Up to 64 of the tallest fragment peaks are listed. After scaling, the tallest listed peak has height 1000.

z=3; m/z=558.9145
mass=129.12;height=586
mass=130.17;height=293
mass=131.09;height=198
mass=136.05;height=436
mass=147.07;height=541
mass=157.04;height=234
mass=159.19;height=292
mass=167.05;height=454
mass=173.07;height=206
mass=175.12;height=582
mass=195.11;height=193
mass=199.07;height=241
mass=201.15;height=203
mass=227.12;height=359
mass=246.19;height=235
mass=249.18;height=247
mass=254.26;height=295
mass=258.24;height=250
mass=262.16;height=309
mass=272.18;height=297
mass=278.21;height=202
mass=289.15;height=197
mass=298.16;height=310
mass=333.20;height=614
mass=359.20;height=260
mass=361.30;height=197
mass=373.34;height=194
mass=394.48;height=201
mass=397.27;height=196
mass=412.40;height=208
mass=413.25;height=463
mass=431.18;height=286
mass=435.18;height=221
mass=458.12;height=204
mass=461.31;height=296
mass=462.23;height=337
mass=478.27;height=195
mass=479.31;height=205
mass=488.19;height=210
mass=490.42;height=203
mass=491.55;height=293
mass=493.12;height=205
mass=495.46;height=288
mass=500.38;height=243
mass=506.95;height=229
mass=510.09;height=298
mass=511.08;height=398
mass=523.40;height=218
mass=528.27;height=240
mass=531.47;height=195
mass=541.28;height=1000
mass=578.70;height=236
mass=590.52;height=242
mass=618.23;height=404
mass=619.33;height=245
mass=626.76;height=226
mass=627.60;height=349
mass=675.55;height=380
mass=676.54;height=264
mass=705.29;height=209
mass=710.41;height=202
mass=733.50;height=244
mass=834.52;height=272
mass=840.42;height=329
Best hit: unidentified

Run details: Species of origin: Mus musculus. Acquisition instrument: Orbitrap Fusion Lumos. Fragment masses are of low resolution, good to about 0.5 m/z.